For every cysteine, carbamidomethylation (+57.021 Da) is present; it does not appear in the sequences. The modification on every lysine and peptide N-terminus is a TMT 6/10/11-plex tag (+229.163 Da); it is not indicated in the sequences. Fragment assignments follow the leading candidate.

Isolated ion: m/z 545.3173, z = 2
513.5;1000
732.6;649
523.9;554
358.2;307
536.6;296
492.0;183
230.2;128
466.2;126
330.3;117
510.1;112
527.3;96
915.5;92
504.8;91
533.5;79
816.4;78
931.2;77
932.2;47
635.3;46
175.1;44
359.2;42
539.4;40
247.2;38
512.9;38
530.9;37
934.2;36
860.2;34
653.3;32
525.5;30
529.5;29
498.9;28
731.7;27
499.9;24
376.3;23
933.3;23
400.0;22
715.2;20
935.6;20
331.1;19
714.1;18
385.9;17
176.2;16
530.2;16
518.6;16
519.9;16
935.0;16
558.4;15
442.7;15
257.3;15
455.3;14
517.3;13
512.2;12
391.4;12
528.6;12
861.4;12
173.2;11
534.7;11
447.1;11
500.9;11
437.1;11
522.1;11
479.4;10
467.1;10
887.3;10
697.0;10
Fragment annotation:
  175.1 y1 +R
  732.6 y6
  358.2 b1 +Q
  653.3 b4 +PPT
  816.4 b5 +Y
  915.5 b6 +V
  330.3 a1
  536.6 precursor-H2O++
  359.2 b1 isotope
Match: QPPTYVR (confidence 0.90)
PTMs: only the fixed ones; Molecular formula: C47[13C]4H81N12[15N]O13; Calculated mass: 1088.6181 Da; Precursor error: +1.8 ppm; Explained intensity: 33%; Bond coverage: 4 of 6; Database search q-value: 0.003; From protein: Lipase maturation factor 2 (LMF2, Q9BU23); Position in protein: 552-558; Order taken from the database: P2-T4

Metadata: The biological source of the sample is Homo sapiens. Proteins were cut into peptides with trypsin. Fragmentation: CID; instrument: Orbitrap Fusion. Fragments were measured at unit resolution, so match them within 0.5 m/z.